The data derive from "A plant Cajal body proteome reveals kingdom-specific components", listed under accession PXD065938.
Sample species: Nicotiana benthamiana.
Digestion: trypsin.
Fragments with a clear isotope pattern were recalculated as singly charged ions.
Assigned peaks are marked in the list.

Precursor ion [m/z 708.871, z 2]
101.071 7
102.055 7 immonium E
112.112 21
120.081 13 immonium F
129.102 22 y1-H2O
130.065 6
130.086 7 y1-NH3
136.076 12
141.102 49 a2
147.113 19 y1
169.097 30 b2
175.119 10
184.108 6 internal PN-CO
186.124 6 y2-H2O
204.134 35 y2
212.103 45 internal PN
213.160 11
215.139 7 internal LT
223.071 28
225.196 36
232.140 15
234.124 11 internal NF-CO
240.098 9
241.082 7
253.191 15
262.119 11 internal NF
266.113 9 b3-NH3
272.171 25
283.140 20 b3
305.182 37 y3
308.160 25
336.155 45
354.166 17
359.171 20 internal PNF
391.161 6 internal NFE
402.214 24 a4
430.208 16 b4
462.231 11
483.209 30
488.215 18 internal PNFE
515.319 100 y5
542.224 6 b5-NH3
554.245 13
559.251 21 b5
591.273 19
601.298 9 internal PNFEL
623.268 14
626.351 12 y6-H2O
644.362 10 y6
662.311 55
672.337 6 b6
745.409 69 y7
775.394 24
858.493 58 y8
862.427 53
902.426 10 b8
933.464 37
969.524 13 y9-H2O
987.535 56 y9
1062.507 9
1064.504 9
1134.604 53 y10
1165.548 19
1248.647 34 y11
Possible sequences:
  APNFELTEPLTGK [99%]
Calculated mass: 1415.7296 Da; Explained intensity: 60%; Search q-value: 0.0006; Precursor neutral mass: 1415.727 Da; Order not fixed by the main ion series: A1-P2, P9-L10